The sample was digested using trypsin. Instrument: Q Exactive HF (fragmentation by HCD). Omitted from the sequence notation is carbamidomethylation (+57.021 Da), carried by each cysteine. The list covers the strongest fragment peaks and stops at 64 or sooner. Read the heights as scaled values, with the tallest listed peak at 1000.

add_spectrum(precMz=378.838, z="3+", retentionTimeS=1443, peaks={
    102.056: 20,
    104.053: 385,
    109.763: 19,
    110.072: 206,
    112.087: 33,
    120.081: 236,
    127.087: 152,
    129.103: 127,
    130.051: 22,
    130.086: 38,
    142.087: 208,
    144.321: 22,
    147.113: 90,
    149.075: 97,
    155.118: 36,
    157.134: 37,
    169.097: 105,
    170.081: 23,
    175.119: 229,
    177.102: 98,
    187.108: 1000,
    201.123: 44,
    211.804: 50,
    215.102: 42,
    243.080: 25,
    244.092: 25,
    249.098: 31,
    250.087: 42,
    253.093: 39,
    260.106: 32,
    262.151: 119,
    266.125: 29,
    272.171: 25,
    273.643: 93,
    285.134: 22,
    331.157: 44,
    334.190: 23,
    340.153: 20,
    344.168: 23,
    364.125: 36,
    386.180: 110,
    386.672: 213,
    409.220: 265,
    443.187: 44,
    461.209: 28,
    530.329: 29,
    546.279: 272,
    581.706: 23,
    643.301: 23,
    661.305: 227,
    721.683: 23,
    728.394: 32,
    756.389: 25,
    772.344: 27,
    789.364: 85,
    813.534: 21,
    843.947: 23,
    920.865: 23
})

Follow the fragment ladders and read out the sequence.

The neutral mass of the precursor (m/z 378.838, 3+) is 1133.492 Da.

The y ions, taken from the C-terminus, build up from water plus a proton (19.018):
y1 175.119: +156.101 = R
y2 262.151: +87.032 = S
y3 409.220: +147.069 = F
y4 546.279: +137.059 = H
y5 661.305: +115.026 = D
y6 789.364: +128.059 = Q
Gap between the last y ion and the whole peptide (MH+): 345.14 = residues not identified by this step

Sequence with mass gaps: {345.14}QDHFSR.

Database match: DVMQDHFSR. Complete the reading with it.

345.14 Da is DVM, whose residues add up to 345.136.
Peptide mass: 1133.492 Da (calculated).

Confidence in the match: 99%
What each peak is: 104.053: M immonium | 110.072: H immonium | 112.087: R-NH3 immonium | 120.081: F immonium | 175.119: y1 | 187.108: a2 | 215.102: b2 | 244.092: int. QD | 253.093: int. DH | 260.106: int. MQ | 262.151: y2 | 273.643: y4++ | 285.134: int. HF | 331.157: y5++ | 386.180: y6-H2O++ | 386.672: y6-NH3++ | 409.220: y3 | 546.279: y4 | 643.301: y5-H2O | 661.305: y5 | 772.344: y6-NH3 | 789.364: y6